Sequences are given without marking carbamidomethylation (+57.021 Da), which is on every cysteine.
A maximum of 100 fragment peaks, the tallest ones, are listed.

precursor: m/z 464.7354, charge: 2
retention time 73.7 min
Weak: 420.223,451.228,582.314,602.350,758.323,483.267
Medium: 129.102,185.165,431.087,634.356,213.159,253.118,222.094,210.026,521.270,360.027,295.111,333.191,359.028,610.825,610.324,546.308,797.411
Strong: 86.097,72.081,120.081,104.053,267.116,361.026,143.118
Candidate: MYITSWK
Certainty: confident, 99%
Elemental formula: C44H65N9O11S | Calculated monoisotopic mass: 927.4524 Da | Matched intensity: 44% | Organism: Caenorhabditis elegans | Measured neutral mass: 927.456 Da
Ion assignments:
- 86.097: immonium L/I
- 104.053: immonium M
- 129.102: y1-H2O
- 267.116: a2
- 295.111: b2
- 333.191: y2
- 420.223: y3
- 521.270: y4
- 634.356: y5
- 797.411: y6

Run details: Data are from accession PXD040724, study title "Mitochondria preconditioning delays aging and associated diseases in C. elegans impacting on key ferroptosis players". The biological material was derived from Caenorhabditis elegans. The study asks whether mild iron depletion, through frataxin silencing or the iron chelator bipyridine, protects C. elegans against hypoxia-, age- and proteotoxicity-induced neuromuscular decline, possibly by counteracting ferroptosis. Proteomics of worm lysates was used to examine the mechanism. Experimental condition: material: whole worms; extract: tryptic digest of worm lysate. Digest: trypsin. Recorded on Q Exactive.